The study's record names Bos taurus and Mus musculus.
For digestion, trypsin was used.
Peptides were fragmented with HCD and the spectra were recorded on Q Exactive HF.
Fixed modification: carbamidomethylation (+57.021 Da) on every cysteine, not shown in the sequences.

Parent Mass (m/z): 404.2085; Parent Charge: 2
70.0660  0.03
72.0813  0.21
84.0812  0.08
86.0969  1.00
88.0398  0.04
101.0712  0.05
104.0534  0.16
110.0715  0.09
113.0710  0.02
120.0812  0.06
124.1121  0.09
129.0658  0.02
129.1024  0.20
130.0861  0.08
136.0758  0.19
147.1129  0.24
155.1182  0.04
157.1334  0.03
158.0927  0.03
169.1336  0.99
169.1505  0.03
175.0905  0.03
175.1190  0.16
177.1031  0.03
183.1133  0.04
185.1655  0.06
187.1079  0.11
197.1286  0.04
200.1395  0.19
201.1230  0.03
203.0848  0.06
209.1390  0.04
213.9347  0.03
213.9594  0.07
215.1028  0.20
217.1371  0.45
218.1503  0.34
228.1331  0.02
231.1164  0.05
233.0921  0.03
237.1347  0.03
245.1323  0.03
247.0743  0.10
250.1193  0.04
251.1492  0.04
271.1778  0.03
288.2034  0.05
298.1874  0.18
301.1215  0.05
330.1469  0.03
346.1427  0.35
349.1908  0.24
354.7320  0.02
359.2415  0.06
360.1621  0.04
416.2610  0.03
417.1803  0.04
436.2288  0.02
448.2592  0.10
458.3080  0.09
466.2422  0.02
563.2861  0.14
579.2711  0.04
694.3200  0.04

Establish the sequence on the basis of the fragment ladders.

The neutral mass is 806.402 Da for the 2+ precursor at m/z 404.2085.

Here is the y series, read from the C-terminus and starting from water plus a proton (19.018):
y1 147.1129: +128.0951 = K
y2 218.1503: +71.0374 = A
y3 349.1908: +131.0405 = M
y4 448.2592: +99.0684 = V
y5 563.2861: +115.0269 = D
y6 694.3200: +131.0339 = M
From the last y ion to the whole peptide (MH+): 113.09 = L/I

Series: b; read from: N-terminus; start: a proton (1.007):
b2 245.1323: +244.1250 = possibly F + P, or L/I + M (order not shown)
b3 360.1621: +115.0298 = D

The peptide in the match is LMDVMAK, at 806.403 Da by calculation. The steps do not tell L from I, so the letters chosen there are not shown by the ladders.

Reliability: firm
Assignments:
72.0813 → imm. V
84.0812 → imm. K-NH3
86.0969 → imm. L/I
88.0398 → imm. D
104.0534 → imm. M
129.1024 → y1-H2O
130.0861 → y1-NH3
147.1129 → y1
175.0905 → int MA-CO
187.1079 → int DV-CO
200.1395 → y2-H2O
201.1230 → y2-NH3
203.0848 → int MA
215.1028 → int DV
217.1371 → a2
218.1503 → y2
231.1164 → int VM
245.1323 → b2
247.0743 → int MD
346.1427 → int MDV
349.1908 → y3
360.1621 → b3
417.1803 → int DVMA
448.2592 → y4
563.2861 → y5
694.3200 → y6